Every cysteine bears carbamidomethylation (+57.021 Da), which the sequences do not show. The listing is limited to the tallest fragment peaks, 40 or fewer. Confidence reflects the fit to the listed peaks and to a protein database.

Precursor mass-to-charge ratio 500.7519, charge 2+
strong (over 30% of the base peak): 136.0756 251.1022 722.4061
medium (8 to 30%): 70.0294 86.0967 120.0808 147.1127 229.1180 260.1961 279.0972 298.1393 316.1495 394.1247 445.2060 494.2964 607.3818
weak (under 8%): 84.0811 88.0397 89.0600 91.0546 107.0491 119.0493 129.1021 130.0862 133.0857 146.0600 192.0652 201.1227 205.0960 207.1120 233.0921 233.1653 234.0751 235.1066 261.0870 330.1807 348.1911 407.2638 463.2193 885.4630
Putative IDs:
1. N[Deamidated]YDLSFLK	0.99
Mods: deamidation on N1 | Elemental formula: C47H69N9O15 | Calculated mass: 999.4913 Da | Bond coverage: 7 of 7 | Protein match: Epidermal growth factor receptor (EGFR, P00533) | Species: Homo sapiens | Measured neutral mass: 999.489 Da | Stretches of unproven order: none
Assignments:
147.1127 → y1
260.1961 → y2
407.2638 → y3
494.2964 → y4
607.3818 → y5
722.4061 → y6
885.4630 → y7
279.0972 → b2
394.1247 → b3
129.1021 → y1-H2O
130.0862 → y1-NH3
261.0870 → b2-H2O
88.0397 → a1
251.1022 → a2
201.1227 → int LS
207.1120 → int SF-CO
229.1180 → int DL
235.1066 → int SF
298.1393 → int DLS-H2O
316.1495 → int DLS
330.1807 → int LSF-H2O
348.1911 → int LSF
463.2193 → int DLSF
84.0811 → Imm-K-NH3
86.0967 → Imm-L/I
120.0808 → Imm-F
136.0756 → Imm-Y

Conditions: Organism: Homo sapiens. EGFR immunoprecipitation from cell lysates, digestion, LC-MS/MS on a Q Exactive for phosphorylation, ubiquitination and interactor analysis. Experimental condition: material: cells; genotype: EGFR Y998A; extract: EGFR immunoprecipitate; method: AP-MS, Q Exactive. Enzyme used for proteolysis: trypsin. Dissociation method: HCD.